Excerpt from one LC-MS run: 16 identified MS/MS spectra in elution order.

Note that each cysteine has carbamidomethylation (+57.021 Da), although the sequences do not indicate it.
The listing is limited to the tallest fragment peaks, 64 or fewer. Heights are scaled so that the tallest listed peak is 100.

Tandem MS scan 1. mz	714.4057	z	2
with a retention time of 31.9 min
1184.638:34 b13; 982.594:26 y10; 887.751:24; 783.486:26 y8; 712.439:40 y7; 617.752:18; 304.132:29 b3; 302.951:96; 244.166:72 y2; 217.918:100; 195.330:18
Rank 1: TAMAAAKAPTKAAPK
Confidence in the match: 90%
Explained intensity: 47%
Measured neutral mass: 1426.797 Da

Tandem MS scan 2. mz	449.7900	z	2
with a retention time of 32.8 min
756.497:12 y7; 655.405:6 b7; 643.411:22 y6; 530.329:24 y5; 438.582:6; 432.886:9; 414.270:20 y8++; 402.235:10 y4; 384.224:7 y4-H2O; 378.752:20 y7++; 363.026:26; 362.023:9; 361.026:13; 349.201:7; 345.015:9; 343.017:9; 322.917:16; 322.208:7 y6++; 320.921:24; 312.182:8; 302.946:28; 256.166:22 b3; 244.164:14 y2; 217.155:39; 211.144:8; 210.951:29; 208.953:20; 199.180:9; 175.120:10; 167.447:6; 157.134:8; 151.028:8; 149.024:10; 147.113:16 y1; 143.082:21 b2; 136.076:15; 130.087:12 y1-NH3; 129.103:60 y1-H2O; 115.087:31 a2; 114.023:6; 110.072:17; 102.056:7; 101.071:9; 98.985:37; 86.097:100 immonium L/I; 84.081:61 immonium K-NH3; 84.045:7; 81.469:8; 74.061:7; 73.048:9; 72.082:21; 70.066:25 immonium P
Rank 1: AALLKASPK
Confidence in the match: 99%
Explained intensity: 52%
Measured neutral mass: 897.565 Da

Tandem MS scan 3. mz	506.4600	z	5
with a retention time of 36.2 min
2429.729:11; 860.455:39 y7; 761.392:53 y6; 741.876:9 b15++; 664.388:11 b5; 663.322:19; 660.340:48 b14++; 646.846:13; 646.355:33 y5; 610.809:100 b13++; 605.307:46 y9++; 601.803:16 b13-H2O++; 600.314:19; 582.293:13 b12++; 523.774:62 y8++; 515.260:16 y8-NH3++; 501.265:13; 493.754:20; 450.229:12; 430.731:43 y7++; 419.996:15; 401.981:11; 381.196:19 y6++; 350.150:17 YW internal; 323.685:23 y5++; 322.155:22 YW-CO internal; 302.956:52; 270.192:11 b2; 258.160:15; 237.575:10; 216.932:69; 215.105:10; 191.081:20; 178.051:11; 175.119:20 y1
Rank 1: LRHKEPGSGSGGGVYWVDSQQKR
Confidence in the match: 90%
Explained intensity: 65%
Measured neutral mass: 2527.264 Da

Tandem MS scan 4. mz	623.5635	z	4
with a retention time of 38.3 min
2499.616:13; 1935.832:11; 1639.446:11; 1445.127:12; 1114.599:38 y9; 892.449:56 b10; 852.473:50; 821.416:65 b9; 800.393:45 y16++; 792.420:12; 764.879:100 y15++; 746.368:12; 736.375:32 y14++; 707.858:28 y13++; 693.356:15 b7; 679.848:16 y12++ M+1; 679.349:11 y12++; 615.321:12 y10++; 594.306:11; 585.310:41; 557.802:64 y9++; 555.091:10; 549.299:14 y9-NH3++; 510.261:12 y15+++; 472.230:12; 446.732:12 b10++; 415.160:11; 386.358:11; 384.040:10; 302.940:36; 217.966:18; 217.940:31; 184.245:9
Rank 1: KSYLSGGAGAAGGGGADPGNKKWEQK
Confidence in the match: 90%
Explained intensity: 62%
Measured neutral mass: 2490.225 Da

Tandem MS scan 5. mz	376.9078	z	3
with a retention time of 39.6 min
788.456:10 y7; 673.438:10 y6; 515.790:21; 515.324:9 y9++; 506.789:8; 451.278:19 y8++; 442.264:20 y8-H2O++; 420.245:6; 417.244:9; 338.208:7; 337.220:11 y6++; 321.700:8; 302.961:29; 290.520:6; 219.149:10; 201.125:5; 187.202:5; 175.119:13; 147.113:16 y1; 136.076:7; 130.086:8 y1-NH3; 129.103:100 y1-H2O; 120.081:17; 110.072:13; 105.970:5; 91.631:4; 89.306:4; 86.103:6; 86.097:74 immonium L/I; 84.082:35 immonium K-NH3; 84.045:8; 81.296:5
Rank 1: VKLDGSRLIK
Confidence in the match: 99%
Explained intensity: 62%
Measured neutral mass: 1127.702 Da

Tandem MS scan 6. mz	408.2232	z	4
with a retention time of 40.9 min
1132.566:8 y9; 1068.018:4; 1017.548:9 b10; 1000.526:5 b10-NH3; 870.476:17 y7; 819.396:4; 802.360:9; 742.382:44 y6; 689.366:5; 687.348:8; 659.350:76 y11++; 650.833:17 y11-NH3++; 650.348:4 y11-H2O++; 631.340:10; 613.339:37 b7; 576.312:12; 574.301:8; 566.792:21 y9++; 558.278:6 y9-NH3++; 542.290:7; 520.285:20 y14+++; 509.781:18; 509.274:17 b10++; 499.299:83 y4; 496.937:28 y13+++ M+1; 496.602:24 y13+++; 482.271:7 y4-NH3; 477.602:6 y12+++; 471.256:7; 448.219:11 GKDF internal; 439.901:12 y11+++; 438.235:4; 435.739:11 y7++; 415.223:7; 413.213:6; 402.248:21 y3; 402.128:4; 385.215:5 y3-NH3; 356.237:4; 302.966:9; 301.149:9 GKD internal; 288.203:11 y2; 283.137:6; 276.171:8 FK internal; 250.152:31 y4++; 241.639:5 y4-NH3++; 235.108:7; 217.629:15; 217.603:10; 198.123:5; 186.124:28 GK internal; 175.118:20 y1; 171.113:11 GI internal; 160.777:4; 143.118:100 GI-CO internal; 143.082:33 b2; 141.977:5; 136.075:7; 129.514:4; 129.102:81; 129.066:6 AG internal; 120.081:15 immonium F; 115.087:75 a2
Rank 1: AAGIGKDFKENPNLR
Confidence in the match: 99%
Explained intensity: 76%
Measured neutral mass: 1628.864 Da

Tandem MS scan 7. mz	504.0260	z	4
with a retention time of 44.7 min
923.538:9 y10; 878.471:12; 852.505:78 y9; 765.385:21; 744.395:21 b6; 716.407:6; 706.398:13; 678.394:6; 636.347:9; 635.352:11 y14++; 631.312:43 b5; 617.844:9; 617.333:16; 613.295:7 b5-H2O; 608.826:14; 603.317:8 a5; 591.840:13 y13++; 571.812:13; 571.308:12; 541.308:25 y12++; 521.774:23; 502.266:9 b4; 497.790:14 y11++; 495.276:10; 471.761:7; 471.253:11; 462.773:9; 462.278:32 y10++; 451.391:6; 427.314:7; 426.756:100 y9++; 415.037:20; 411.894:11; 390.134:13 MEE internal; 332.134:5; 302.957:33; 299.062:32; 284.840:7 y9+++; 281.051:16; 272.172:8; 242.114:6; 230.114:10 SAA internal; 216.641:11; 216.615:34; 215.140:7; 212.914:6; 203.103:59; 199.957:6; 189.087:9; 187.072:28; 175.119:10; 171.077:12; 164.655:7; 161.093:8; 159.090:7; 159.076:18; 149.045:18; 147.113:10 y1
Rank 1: KLMEEISTSAAPAARPAAAK
Confidence in the match: 90%
Explained intensity: 42%
Measured neutral mass: 2012.075 Da

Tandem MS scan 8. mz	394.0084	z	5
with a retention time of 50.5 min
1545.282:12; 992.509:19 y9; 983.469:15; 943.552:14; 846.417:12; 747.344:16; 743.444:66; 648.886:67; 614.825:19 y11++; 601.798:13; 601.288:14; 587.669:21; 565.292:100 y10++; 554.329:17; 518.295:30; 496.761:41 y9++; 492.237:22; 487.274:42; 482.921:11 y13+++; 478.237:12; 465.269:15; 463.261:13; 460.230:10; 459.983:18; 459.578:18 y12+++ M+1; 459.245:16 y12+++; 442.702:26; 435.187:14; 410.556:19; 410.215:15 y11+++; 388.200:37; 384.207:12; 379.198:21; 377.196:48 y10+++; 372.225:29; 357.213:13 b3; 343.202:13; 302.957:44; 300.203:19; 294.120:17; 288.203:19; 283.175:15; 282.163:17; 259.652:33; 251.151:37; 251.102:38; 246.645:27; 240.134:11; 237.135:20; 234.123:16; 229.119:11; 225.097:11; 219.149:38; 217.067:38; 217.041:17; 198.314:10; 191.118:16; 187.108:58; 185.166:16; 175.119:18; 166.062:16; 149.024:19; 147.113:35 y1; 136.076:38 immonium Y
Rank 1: LKDYAFVHFEDRGAAVK
Confidence in the match: 90%
Explained intensity: 24%
Measured neutral mass: 1965.006 Da

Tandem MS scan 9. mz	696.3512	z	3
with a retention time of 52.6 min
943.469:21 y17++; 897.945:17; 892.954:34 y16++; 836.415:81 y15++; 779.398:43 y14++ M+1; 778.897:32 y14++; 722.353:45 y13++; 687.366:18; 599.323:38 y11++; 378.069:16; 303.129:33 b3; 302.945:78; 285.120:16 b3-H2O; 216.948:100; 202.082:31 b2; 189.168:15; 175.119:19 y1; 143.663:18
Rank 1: SNTLDIMDGRINHSSSLAR
Confidence in the match: 90%
Explained intensity: 60%
Measured neutral mass: 2086.032 Da

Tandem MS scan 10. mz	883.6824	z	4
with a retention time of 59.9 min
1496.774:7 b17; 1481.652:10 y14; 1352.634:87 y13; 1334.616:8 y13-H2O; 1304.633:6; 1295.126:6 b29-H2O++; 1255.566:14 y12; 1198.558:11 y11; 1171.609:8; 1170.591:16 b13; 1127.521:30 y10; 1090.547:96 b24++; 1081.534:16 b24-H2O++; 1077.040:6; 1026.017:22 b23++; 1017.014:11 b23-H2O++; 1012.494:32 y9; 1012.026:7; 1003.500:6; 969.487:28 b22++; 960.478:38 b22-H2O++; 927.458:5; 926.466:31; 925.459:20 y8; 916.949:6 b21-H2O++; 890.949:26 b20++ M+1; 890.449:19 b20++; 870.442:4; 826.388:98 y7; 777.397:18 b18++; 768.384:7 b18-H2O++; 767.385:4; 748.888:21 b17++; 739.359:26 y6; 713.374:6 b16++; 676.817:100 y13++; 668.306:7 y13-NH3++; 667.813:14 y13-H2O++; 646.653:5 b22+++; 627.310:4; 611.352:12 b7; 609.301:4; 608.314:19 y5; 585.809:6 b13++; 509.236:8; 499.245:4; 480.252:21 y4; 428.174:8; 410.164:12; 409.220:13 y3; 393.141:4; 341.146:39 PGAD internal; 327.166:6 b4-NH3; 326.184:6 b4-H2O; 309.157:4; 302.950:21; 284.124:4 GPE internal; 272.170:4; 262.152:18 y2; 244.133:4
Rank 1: GTKGPGITGTKGDPTGAGPEASLEPGADSVSMQAFSR
Confidence in the match: 99%
Explained intensity: 86%
Measured neutral mass: 3530.700 Da

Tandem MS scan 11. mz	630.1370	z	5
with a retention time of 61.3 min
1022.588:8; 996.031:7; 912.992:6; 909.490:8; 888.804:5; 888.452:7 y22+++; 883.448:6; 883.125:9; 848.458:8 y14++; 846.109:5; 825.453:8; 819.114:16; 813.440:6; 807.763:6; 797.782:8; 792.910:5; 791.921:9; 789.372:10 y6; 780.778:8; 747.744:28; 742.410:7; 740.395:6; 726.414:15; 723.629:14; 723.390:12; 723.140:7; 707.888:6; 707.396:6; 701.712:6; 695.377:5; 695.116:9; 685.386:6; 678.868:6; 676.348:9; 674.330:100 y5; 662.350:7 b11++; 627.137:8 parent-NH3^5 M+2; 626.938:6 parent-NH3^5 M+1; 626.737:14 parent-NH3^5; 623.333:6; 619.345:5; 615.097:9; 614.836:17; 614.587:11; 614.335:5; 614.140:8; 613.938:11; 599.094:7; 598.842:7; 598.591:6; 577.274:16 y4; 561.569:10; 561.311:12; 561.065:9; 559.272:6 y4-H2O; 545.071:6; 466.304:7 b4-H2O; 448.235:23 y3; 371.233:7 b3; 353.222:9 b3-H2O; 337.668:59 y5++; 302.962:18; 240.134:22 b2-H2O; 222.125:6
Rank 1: EKLIQDHM(+15.99)AKLQLNLRPVDVDPECLR
Confidence in the match: 90%
Explained intensity: 43%
Measured neutral mass: 3145.649 Da

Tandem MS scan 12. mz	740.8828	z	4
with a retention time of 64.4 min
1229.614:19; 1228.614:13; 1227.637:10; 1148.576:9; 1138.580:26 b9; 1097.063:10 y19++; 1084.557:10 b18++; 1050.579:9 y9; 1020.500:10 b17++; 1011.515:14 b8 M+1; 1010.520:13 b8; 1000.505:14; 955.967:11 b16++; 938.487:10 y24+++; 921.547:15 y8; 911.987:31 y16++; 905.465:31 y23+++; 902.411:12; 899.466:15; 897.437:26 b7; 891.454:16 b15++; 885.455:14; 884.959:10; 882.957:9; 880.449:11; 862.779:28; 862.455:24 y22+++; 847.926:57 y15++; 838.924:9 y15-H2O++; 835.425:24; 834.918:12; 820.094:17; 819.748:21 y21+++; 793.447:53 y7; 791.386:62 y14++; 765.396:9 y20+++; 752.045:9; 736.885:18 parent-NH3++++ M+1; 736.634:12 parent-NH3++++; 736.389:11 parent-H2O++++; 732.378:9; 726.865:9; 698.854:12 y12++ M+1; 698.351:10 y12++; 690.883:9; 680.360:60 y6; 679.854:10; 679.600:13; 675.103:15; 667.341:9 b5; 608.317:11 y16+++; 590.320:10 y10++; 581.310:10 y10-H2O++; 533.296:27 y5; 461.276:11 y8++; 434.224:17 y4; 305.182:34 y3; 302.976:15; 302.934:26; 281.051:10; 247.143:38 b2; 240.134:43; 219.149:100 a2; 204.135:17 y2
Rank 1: FVEKYTELQKLGETDEEKLFVETGK
Confidence in the match: 99%
Explained intensity: 69%
Measured neutral mass: 2959.502 Da

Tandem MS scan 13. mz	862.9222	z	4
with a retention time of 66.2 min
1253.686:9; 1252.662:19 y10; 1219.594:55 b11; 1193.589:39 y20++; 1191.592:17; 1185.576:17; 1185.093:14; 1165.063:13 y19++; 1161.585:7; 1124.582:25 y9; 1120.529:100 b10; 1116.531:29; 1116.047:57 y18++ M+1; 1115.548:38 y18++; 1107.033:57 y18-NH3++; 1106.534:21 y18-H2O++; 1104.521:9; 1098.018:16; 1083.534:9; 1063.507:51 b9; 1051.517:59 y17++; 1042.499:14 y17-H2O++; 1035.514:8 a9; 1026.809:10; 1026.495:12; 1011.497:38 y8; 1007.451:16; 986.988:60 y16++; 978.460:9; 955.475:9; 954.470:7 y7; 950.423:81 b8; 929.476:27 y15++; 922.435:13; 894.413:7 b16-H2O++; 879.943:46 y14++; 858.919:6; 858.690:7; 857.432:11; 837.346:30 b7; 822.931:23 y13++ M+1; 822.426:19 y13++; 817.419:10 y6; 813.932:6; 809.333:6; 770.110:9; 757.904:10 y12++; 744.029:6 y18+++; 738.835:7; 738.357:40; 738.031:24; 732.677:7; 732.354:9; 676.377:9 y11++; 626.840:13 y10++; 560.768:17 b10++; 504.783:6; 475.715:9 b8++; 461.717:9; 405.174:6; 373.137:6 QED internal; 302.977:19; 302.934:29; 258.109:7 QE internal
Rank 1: SDYDREALLGVQEDVDEYVKLGHEEQQKR
Confidence in the match: 99%
Explained intensity: 71%
Measured neutral mass: 3447.660 Da

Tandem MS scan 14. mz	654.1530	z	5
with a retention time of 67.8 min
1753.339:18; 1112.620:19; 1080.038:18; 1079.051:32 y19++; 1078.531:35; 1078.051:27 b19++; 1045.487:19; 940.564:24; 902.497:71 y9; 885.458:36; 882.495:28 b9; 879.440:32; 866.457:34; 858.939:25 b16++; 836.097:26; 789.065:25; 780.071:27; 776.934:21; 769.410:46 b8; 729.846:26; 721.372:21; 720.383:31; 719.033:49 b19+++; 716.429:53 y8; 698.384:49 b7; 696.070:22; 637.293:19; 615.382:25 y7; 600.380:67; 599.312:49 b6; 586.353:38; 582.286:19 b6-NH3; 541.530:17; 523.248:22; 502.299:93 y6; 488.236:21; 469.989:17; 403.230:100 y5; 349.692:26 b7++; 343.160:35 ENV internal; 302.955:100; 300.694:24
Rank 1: KVGAENVAIVEPSERHFYQPIWTLVGAGAK
Confidence in the match: 90%
Explained intensity: 49%
Measured neutral mass: 3265.729 Da

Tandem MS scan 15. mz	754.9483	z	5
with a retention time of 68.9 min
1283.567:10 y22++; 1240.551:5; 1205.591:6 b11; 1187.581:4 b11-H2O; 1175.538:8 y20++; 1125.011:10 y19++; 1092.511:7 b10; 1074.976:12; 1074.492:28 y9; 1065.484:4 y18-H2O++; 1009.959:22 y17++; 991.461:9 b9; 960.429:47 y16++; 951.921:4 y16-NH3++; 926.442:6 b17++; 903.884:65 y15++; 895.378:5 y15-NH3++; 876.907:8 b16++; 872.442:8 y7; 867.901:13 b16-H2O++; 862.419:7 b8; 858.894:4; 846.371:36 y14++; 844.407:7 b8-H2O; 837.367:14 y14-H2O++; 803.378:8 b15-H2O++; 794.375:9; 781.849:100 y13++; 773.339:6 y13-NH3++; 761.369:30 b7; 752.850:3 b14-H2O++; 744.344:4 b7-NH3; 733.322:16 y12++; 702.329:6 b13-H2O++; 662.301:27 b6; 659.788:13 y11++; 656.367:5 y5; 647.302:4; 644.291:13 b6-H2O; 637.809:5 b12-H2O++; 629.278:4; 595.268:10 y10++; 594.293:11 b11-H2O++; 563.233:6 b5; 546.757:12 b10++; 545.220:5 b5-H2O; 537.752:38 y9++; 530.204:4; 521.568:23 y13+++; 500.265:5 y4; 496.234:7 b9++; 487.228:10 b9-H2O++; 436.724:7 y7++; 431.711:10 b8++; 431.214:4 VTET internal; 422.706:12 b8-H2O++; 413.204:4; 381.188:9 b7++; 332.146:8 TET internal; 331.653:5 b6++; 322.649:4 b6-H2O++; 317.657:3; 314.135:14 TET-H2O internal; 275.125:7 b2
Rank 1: HHNSSVVTETISETTEVLDEPFEDSDSERPMPR
Confidence in the match: 99%
Explained intensity: 94%
Measured neutral mass: 3769.705 Da

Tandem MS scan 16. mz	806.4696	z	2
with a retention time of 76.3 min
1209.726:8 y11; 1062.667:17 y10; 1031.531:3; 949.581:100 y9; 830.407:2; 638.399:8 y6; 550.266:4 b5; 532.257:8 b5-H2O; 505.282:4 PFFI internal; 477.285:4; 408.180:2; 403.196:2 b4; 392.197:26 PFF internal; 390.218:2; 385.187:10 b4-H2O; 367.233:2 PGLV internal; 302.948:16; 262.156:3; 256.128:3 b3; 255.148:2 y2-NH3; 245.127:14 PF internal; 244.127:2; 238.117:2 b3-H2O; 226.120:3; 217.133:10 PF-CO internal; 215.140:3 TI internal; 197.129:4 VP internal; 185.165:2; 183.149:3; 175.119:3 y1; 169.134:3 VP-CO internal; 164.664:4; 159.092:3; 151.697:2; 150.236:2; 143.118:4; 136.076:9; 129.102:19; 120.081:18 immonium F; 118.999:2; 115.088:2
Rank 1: SAPFFIPTIPGLVPR
Confidence in the match: 90%
Explained intensity: 73%
Measured neutral mass: 1610.925 Da

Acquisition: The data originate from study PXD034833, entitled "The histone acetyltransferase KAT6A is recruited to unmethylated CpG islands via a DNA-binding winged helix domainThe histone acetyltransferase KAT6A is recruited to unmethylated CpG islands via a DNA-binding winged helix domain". Organism(s): Homo sapiens. Recorded for this sample: strain: HEK293; material: cells; extract: FLAG immunoprecipitation. Proteins were proteolysed with trypsin. Which instrument and fragmentation? Q Exactive HF and HCD.